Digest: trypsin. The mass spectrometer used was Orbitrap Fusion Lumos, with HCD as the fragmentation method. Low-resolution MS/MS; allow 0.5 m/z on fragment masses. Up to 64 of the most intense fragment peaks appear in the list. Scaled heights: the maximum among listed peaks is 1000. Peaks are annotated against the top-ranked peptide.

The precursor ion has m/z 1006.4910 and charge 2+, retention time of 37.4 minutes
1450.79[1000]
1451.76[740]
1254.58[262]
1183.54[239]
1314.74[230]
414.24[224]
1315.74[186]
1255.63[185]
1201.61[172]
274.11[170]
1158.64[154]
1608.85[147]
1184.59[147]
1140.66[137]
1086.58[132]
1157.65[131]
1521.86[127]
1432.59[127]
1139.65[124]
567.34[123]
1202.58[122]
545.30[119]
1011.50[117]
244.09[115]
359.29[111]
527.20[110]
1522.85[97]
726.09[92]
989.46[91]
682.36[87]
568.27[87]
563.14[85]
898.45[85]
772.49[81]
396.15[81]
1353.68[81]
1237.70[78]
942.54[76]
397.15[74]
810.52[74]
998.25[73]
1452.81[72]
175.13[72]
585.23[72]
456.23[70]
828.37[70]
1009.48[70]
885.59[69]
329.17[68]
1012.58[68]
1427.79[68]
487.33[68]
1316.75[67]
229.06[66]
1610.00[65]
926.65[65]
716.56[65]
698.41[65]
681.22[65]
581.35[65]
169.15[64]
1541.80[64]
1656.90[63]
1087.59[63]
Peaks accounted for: 1183.54 y10-H2O, 1314.74 y11, 1315.74 y11 iso1, 1201.61 y10, 1608.85 b14, 1086.58 y9, 567.34 y5 or b6-H2O, 244.09 b3, 682.36 y6, 942.54 y16++, 810.52 y7, 175.13 y1, 585.23 b6, 828.37 y14++, 329.17 a4, 1610.00 b14 iso1, 926.65 b9, 698.41 b7, 681.22 b7-NH3, 1541.80 y13, 1087.59 y9 iso1
ID: GADINNILDFEKDYASAR
Match probability: 0.99
Modified residues: none; Formula: C87H134N24O31; Share of listed intensity explained: 27%; Backbone bonds with an ion: 12 of 17